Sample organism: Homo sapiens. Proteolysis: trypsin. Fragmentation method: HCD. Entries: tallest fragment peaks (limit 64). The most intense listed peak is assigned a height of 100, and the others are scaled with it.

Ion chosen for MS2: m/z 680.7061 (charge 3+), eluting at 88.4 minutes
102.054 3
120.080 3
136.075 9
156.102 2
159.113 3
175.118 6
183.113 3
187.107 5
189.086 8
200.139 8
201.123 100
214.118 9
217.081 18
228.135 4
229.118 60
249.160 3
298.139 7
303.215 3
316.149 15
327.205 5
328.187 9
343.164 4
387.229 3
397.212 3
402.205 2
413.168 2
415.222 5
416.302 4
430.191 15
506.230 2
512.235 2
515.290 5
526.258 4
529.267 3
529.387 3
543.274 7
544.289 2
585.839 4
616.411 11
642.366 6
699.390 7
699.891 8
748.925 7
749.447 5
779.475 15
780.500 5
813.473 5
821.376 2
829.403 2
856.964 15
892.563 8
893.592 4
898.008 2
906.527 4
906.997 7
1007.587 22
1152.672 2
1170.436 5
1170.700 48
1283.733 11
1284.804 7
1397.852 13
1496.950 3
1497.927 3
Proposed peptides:
1. DLVSEVNIYDIYSLLKR - 0.99
Mods: none | Formula: C93H150N22O29 | Calculated monoisotopic mass: 2039.0939 Da | Precursor error: +1.3 ppm | Explained intensity: 72% | Source protein: Aminopeptidase Q (LVRN, Q6Q4G3) | Residues: 734-750 | Taxon: Homo sapiens | Stretches of unproven order: D1-L2
Peak identities:
175.118 y1
303.215 y2
416.302 y3
529.387 y4
616.411 y5
779.475 y6
892.563 y7
1007.587 y8
585.839 y9^2
1283.733 y10
642.366 y10^2
699.390 y11^2
748.925 y12^2
856.964 y14^2
229.118 b2
328.187 b3
415.222 b4
200.139 y3-NH3^2
397.212 b4-H2O
526.258 b5-H2O
201.123 a2
159.113 internal-VS-CO
187.107 internal-VS
189.086 internal-SE-CO
214.118 internal-VN
217.081 internal-SE
228.135 internal-NI
298.139 internal-VSE-H2O
316.149 internal-VSE
327.205 internal-VNI
430.191 internal-SEVN
102.054 Imm-E
136.075 Imm-Y
699.891 y11^2+i